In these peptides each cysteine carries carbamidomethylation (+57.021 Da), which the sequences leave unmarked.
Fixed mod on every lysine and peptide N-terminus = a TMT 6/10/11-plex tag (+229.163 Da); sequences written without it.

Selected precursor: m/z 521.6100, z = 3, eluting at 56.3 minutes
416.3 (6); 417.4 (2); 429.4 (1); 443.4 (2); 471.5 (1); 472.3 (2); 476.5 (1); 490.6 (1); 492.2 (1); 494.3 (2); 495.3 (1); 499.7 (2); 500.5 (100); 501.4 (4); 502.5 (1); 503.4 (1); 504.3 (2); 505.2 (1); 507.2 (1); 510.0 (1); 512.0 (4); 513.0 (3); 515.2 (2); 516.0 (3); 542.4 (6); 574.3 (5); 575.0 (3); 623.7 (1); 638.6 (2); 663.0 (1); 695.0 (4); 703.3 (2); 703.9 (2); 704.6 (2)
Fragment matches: 416.3 (y3), 574.3 (b7²⁺), 695.0 (b9²⁺), 417.4 (y3+i)
Top candidate: QLREEM(+15.99)DQLR
Confidence: very likely, 90%
Mods: oxidation on M6
Chemical formula: C61[13C]4H112N19[15N]O22S
Calculated monoisotopic mass: 1561.8085 Da
Precursor mass error: -0.2 ppm
Share of listed intensity explained: 9%
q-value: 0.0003

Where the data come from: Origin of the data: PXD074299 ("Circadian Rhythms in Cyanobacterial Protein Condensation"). The sample is from Synechococcus elongatus PCC 7942 = FACHB-805. The study asks how the circadian clock controls glycogen metabolism in the cyanobacterium Synechococcus elongatus PCC 7942, focusing on rhythmic condensation of glycogen synthase GlgA. Cells collected at dawn and dusk were separated into insoluble pellet and soluble supernatant fractions, and their proteomes were compared by TMT-labelled quantitative proteomics. Experimental condition: strain: PCC 7942; time: dawn; extract: insoluble pellet fraction. Proteolysis: trypsin. Precursors were fragmented using CID; instrument: Orbitrap Fusion Lumos. Fragments were measured at unit resolution, so match them within 0.5 m/z.